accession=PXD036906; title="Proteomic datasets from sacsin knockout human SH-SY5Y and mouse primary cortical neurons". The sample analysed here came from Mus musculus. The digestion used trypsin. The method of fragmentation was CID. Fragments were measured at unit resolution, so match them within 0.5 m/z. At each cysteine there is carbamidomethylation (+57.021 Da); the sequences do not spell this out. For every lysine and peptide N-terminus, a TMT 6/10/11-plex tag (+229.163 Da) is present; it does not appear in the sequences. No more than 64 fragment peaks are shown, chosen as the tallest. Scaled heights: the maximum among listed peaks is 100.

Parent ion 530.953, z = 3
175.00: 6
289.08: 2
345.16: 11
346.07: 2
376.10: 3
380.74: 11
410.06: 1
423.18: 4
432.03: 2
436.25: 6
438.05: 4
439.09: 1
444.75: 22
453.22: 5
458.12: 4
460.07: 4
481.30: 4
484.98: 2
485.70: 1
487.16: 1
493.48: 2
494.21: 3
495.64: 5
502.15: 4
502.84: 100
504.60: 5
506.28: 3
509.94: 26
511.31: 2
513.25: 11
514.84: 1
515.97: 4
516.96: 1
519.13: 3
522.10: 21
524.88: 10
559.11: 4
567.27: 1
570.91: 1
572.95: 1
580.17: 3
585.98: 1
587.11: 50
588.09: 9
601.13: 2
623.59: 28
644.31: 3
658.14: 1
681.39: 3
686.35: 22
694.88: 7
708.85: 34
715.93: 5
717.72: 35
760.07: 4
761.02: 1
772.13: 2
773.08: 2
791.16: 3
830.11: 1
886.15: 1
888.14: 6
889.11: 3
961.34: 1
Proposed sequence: DLEVPGYRQER
How sure: 0.99
Other contenders: none
Formula: C66[13C]4H112N19[15N]O22 | Calculated mass: 1589.8365 Da | Bonds covered: 9 of 10 | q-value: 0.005 | Taxon: Mus musculus | Observed mass: 1589.837 Da
Annotated peaks:
175.00: 6 "y1+"
289.08: 2 "?"
345.16: 11 "b1+"
346.07: 2 "?"
376.10: 3 "y5++"
380.74: 11 "?"
410.06: 1 "?"
423.18: 4 "?"
432.03: 2 "?"
436.25: 6 "?"
438.05: 4 "?"
439.09: 1 "?"
444.75: 22 "?"
453.22: 5 "y7++"
458.12: 4 "b2+"
460.07: 4 "?"
481.30: 4 "?"
484.98: 2 "?"
485.70: 1 "?"
487.16: 1 "?"
493.48: 2 "?"
494.21: 3 "?"
495.64: 5 "?"
502.15: 4 "b7++"
502.84: 100 "y8++"
504.60: 5 "?"
506.28: 3 "?"
509.94: 26 "?"
511.31: 2 "?"
513.25: 11 "?"
514.84: 1 "?"
515.97: 4 "?"
516.96: 1 "?"
519.13: 3 "?"
522.10: 21 "?"
524.88: 10 "precursor-H2O+++"
559.11: 4 "?"
567.27: 1 "?"
570.91: 1 "?"
572.95: 1 "?"
580.17: 3 "b8++"
585.98: 1 "?"
587.11: 50 "b3+"
588.09: 9 "?"
601.13: 2 "?"
623.59: 28 "y10++"
644.31: 3 "b9++"
658.14: 1 "?"
681.39: 3 "?"
686.35: 22 "b4+"
694.88: 7 "?"
708.85: 34 "b10++"
715.93: 5 "?"
717.72: 35 "?"
760.07: 4 "?"
761.02: 1 "?"
772.13: 2 "?"
773.08: 2 "?"
791.16: 3 "?"
830.11: 1 "?"
886.15: 1 "?"
888.14: 6 "?"
889.11: 3 "?"
961.34: 1 "?"